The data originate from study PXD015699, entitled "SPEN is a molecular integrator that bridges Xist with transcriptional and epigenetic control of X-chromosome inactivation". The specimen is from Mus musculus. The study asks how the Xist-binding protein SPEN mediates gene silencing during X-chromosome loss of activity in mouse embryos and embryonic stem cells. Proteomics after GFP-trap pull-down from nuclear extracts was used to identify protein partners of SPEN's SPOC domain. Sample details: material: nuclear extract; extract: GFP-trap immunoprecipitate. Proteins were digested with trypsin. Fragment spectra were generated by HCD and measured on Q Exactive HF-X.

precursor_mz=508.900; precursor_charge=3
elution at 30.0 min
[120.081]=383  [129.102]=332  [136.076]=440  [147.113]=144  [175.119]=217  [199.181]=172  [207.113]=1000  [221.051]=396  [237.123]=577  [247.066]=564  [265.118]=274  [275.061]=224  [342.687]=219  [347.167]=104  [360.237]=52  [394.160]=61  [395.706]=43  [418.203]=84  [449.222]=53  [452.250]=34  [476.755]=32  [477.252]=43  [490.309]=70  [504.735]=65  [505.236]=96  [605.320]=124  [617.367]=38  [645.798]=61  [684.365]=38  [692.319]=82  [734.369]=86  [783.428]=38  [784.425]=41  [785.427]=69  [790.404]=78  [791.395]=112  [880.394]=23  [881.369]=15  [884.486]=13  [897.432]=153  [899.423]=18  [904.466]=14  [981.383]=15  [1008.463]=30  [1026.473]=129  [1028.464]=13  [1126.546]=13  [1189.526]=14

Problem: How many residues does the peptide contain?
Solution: Residues: 12.

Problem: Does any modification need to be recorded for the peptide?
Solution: No modification to report.

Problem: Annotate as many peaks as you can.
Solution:
147.11,y1 +K
605.32,y5
734.37,y6 +E
897.43,y7 +Y
449.22,y7++
1026.47,y8 +E
1189.53,y9 +Y
645.80,y10++ +T
129.10,y1-H2O
880.39,y7-NH3
1008.46,y8-H2O
504.74,y8-H2O++
207.11,a2
237.12,internal-TY-CO
265.12,internal-TY
394.16,internal-TYE
120.08,immonium F
136.08,immonium Y

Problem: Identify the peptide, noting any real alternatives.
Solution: {"SFTYEYEDSKQK": 0.99}

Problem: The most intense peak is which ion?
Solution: m/z 207.113, ion a2, the first 2 residues (SF), charge 1+, minus CO.